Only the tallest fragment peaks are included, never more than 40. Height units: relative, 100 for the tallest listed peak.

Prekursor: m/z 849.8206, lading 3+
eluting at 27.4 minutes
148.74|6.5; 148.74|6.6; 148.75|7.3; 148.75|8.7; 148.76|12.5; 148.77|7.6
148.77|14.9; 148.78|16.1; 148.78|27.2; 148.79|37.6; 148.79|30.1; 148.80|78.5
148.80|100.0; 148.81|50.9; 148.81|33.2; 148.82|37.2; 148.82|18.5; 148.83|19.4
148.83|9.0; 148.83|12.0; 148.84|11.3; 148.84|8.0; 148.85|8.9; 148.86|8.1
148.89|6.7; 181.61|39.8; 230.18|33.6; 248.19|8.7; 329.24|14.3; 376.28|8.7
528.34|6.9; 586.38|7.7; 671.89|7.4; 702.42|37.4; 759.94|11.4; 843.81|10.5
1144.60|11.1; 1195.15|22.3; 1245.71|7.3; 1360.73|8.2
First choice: (+229.16)-VAQSDSVIN(+0.98)GLK(+229.16)EENQK(+229.16)
Certainty: weak
Neutral mass: 2546.440 Da
Fragment assignments:
702.42  y8++
329.24  b1
759.94  y9++
1144.60  b9
843.81  precursor-H2O+++
376.28  y1
528.34  b3

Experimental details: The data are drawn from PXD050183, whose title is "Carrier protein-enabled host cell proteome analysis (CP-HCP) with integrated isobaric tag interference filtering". Organism(s): Escherichia coli. Sample conditions: strain: DH5-alpha; material: cell lysate digest; medium: LB broth. The proteins had been digested by trypsin. Run on Orbitrap Fusion, fragmented with HCD.